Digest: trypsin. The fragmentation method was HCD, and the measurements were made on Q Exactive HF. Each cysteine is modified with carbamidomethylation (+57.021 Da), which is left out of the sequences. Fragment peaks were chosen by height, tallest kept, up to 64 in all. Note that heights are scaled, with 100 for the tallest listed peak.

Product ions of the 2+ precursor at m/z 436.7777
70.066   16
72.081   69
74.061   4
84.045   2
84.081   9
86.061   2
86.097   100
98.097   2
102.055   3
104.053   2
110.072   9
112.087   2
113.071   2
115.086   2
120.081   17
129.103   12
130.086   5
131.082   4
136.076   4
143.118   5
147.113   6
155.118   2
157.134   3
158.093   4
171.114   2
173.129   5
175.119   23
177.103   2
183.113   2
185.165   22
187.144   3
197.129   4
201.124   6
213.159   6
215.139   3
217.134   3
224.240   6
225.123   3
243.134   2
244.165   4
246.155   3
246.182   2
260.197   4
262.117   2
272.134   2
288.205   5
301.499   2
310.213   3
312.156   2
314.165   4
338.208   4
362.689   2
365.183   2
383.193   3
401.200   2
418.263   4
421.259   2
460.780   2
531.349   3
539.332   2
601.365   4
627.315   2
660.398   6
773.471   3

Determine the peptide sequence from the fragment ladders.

Precursor: m/z 436.7777; charge: 2+; neutral mass: 871.541 Da.

y-ion ladder, read starting at the C-terminus, from H2O plus a proton (19.018):
y1 147.113: +128.095 = K
y2 260.197: +113.084 = L/I
y4 418.263: +158.066 = possibly A + S, or G + T
y5 531.349: +113.086 = L/I
y6 660.398: +129.049 = E
y7 773.471: +113.073 = L/I
Remainder from the last y ion to MH+: 99.08 = V

What the steps support is VLEL{158.066}LK; they leave the rest open. Leu and Ile weigh the same, so both are written L.

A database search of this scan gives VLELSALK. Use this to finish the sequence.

158.066: SA, 158.069 by calculation
Peptide mass: 871.538 Da (calculated).

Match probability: 0.99
Matched peaks: 147.113: y1, 260.197: y2, 418.263: y4, 531.349: y5, 660.398: y6, 773.471: y7, 213.159: b2, 129.103: y1-H2O, 130.086: y1-NH3, 201.124: y4-NH3 2+, 185.165: a2, 215.139: internal LE-CO, 225.123: internal LE-H2O, 243.134: internal LE, 401.200: internal ELSA, 72.081: immonium V, 84.045: immonium E-H2O, 84.081: immonium K-NH3, 86.097: immonium L/I, 102.055: immonium E